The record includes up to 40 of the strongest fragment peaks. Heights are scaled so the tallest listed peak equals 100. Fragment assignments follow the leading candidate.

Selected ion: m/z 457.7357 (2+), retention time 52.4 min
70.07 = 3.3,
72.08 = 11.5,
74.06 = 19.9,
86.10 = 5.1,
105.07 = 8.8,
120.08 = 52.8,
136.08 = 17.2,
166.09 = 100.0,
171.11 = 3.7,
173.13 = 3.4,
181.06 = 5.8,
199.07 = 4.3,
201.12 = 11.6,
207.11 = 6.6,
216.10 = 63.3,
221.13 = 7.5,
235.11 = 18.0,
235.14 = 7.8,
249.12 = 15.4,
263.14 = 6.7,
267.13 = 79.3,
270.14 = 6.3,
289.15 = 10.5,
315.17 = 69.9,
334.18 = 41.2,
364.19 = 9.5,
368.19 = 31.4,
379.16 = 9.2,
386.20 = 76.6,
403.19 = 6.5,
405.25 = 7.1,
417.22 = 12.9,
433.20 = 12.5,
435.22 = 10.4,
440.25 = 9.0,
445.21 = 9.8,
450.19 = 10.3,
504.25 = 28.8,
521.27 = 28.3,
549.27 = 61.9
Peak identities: 166.09 is y1, 267.13 is y2, 216.10 is b2, 315.17 is b3, 386.20 is b4, 549.27 is b5, 249.12 is y2-H2O, 199.07 is b2-NH3, 368.19 is b4-H2O, 521.27 is a5, 171.11 is int. VA, 173.13 is int. VT-CO, 201.12 is int. VT, 207.11 is int. AY-CO, 235.11 is int. AY, 235.14 is int. YV-CO, 263.14 is int. YV, 334.18 is int. VAY, 364.19 is int. YVT, 435.22 is int. AYVT, 72.08 is immonium V, 74.06 is immonium T, 120.08 is immonium F, 136.08 is immonium Y
Match: SQVAYVTF [0.99]
PTMs: none | Formula: C43H63N9O13 | Calculated monoisotopic mass: 913.4545 Da | Mass error: +2.5 ppm | Explained intensity: 83% | Cleavages seen: 6 of 7 | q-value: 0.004 | Neutral mass: 913.457 Da

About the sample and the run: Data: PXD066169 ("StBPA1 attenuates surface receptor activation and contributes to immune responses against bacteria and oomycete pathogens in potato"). The specimen is from Solanum tuberosum. Experimental condition: material: recombinant protein (GST-StBPA) in vitro kinase reaction; treatment: MBP-StBAK1 kinase domain. Enzyme used for proteolysis: trypsin. Run on Q Exactive.